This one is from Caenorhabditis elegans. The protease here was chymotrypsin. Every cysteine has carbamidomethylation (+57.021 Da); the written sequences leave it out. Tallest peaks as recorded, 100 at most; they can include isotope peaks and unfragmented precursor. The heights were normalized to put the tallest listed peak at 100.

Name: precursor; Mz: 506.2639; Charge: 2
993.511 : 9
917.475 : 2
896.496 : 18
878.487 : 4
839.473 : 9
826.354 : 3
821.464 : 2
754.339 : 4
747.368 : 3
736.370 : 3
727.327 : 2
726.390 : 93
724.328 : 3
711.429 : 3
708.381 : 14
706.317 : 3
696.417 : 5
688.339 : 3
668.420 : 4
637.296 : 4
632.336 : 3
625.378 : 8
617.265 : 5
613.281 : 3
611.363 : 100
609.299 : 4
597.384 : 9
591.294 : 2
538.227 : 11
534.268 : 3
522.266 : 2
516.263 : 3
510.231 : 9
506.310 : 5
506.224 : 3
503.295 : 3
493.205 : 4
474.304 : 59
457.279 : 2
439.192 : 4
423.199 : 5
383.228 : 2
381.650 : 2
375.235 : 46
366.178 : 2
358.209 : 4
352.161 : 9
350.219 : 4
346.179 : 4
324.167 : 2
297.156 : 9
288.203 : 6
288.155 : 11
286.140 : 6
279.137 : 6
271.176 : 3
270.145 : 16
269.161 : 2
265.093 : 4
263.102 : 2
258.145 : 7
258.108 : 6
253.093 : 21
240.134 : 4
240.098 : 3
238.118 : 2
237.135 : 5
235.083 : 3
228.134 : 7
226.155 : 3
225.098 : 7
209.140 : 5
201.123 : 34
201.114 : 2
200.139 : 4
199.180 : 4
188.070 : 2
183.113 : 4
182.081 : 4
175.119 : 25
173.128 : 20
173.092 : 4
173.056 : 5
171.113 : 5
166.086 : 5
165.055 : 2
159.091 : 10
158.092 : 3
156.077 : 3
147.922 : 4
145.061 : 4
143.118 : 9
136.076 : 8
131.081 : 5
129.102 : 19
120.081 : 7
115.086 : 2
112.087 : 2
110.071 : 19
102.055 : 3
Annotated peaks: 110.071 (imm(H)); 112.087 (imm(R-NH3)); 143.118 (int(GI-CO)); 145.061 (a2+); 158.092 (y1-NH3+); 171.113 (int(GI)); 173.056 (b2+); 173.128 (int(SI-CO)); 175.119 (y1+); 183.113 (int(SI-H2O)); 201.123 (int(SI)); 209.140 (int(HV-CO)); 225.098 (int(DH-CO)); 237.135 (int(HV)); 253.093 (int(DH)); 258.145 (a3+); 271.176 (y2-NH3+); 286.140 (b3+); 288.203 (y2+); 324.167 (int(HVS)); 352.161 (int(DHV)); 358.209 (y3-NH3+); 366.178 (int(IDH)); 375.235 (y3+); 423.199 (int(GIDH)); 439.192 (int(DHVS)); 457.279 (y4-NH3+); 474.304 (y4+); 510.231 (a5+); 538.227 (b5+); 609.299 (a6+); 611.363 (y5+); 637.296 (b6+); 706.317 (b7-H2O+); 708.381 (y6-H2O+); 724.328 (b7+); 726.390 (y6+); 821.464 (y7-H2O+); 839.473 (y7+); 878.487 (y8-H2O+); 896.496 (y8+)
Best hit: DGIDHVSIR (99%)
Elemental formula: C42H70N14O15; Calculated monoisotopic mass: 1010.5145 Da; Share of listed intensity explained: 69%; Protein match: Galectin (lec-5, G5EFI4); Protein positions: 158-166; Organism: Caenorhabditis elegans; Specificity: one end was not made by the enzyme